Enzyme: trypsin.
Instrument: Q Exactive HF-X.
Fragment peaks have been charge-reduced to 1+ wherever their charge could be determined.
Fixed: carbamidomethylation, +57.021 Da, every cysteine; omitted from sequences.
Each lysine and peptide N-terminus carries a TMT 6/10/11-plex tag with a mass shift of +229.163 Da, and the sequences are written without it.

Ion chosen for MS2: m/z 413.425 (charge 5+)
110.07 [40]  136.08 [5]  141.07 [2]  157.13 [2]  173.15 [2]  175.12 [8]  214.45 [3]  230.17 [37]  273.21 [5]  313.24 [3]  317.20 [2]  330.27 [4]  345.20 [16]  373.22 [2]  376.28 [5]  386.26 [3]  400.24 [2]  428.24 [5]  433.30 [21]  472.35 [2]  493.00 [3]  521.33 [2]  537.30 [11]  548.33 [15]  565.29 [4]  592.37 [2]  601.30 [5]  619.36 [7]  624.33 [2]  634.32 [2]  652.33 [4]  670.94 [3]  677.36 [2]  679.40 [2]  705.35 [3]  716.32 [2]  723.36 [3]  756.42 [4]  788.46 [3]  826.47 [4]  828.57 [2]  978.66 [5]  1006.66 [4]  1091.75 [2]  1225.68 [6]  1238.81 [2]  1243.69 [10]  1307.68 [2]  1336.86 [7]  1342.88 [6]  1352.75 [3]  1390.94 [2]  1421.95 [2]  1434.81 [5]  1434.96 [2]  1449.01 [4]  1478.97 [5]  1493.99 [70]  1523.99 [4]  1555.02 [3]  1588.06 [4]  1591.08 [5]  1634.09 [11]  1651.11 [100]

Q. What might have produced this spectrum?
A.
- DM[+15.9949]HSAYKHADGK (99%)

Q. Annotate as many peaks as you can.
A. 110.07 = imm H, 136.08 = imm Y, 230.17 = whole tag, 317.20 = a_1, 345.20 = b_1, 376.28 = y_1, 428.24 = b_2-CH4SO, 433.30 = y_2, 548.33 = y_3, 565.29 = b_3-CH4SO, 592.37 = int(AYK), 601.30 = a_3, 619.36 = y_4, 652.33 = b_4-CH4SO, 679.40 = int(SAYK), 716.32 = b_4, 723.36 = b_5-CH4SO, 756.42 = y_5, 1243.69 = b_7-CH4SO, 1307.68 = b_7, 1434.81 = y_9